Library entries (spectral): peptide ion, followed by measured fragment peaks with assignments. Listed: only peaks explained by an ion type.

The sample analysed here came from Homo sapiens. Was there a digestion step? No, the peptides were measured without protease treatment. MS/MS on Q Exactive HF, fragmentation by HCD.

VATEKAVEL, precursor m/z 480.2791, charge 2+
{72.082, 100} = imm V;
{74.061, 6} = imm T;
{84.046, 5} = imm E-H2O;
{84.082, 15} = imm K-NH3;
{86.098, 61} = imm L/I;
{102.056, 9} = imm E;
{132.103, 33} = y1;
{143.119, 49} = a2;
{145.098, 4} = int. AT-CO;
{155.083, 2} = int. AT-H2O;
{171.114, 33} = b2;
{173.094, 6} = int. AT;
{201.125, 5} = int. VE-CO;
{229.120, 3} = int. VE;
{231.100, 2} = int. TE;
{240.136, 4} = int. EK-H2O;
{243.136, 23} = y2-H2O;
{258.147, 3} = int. EK;
{261.147, 3} = y2;
{272.162, 2} = b3;
{299.210, 3} = int. KAV;
{359.195, 4} = int. TEK;
{421.738, 6} = y8-H2O++;
{428.254, 5} = int. EKAV;
{430.233, 10} = int. ATEK;
{501.312, 2} = a5;
{529.303, 11} = b5;
{559.350, 5} = y5;
{582.328, 5} = b6-H2O;
{600.337, 9} = b6;
{688.394, 3} = y6;
{699.410, 3} = b7;
{789.442, 9} = y7;
{828.455, 2} = b8;
{860.481, 3} = y8
Assignment confidence: 99%

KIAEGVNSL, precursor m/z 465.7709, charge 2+
{72.082, 45} = imm V;
{84.046, 5} = imm E-H2O;
{84.082, 76} = imm K-NH3;
{86.098, 100} = imm L/I;
{87.057, 19} = imm N;
{101.109, 7} = a1;
{102.056, 7} = imm E;
{129.103, 79} = int. GV-CO;
{132.103, 69} = y1;
{157.099, 7} = int. GV;
{157.135, 5} = int. IA-CO;
{173.093, 7} = int. AE-CO;
{174.089, 7} = int. NS-CO;
{184.073, 9} = int. NS-H2O;
{185.130, 4} = int. IA;
{201.089, 6} = int. AE;
{201.125, 15} = y2-H2O;
{202.084, 20} = int. NS;
{214.193, 5} = a2;
{219.136, 52} = y2;
{242.188, 6} = b2;
{258.110, 4} = int. AEG;
{271.141, 4} = int. GVN;
{313.226, 10} = b3;
{315.169, 16} = y3-H2O;
{316.153, 12} = y3-NH3;
{333.179, 6} = y3;
{357.179, 13} = int. AEGV;
{391.217, 8} = b8-H2O++;
{400.223, 6} = b8++;
{414.274, 4} = a4;
{425.245, 3} = b4-NH3;
{442.269, 9} = b4;
{456.765, 4} = prec-H2O++;
{499.291, 16} = b5;
{570.366, 11} = a6;
{580.351, 4} = b6-H2O;
{598.361, 26} = b6;
{695.376, 5} = b7-NH3;
{712.404, 18} = b7;
{781.427, 4} = b8-H2O;
{799.436, 7} = b8
Assignment confidence: 99%

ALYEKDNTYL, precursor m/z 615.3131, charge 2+
{86.098, 42} = imm L/I;
{87.057, 2} = imm N;
{102.056, 3} = imm E;
{132.103, 12} = y1;
{136.077, 100} = imm Y;
{157.135, 48} = a2;
{185.130, 19} = b2;
{237.126, 2} = int. TY-CO;
{265.121, 3} = int. TY;
{293.116, 3} = int. YE;
{295.168, 9} = y2;
{348.194, 3} = b3;
{459.224, 4} = b4-H2O;
{536.241, 2} = int. YEKD;
{587.320, 3} = b5-H2O;
{753.386, 3} = y6;
{864.422, 2} = y7-H2O;
{882.427, 2} = y7;
{917.443, 4} = b8-H2O;
{935.457, 5} = b8;
{1045.495, 4} = y8
Assignment confidence: 99%

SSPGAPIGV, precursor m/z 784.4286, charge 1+
{60.046, 2} = a1;
{70.066, 13} = imm P;
{72.082, 3} = imm V;
{86.098, 7} = imm L/I;
{155.083, 4} = int. PG;
{169.099, 1} = int. AP;
{175.110, 1} = y2;
{183.151, 33} = int. PI-CO;
{211.146, 52} = int. PI;
{226.121, 24} = int. PGA;
{268.168, 7} = int. PIG;
{282.183, 2} = int. API;
{288.194, 6} = y3;
{311.138, 3} = b4-H2O;
{313.153, 2} = int. SPGA;
{323.174, 5} = int. PGAP;
{329.148, 3} = b4;
{339.205, 2} = int. GAPI;
{367.236, 4} = y4-H2O;
{372.191, 2} = a5;
{382.176, 9} = b5-H2O;
{385.248, 100} = y4;
{400.186, 7} = b5;
{436.259, 15} = int. PGAPI;
{456.286, 5} = y5;
{479.229, 1} = b6-H2O;
{493.281, 4} = int. PGAPIG;
{497.240, 2} = b6;
{610.362, 37} = y7
Assignment confidence: 99%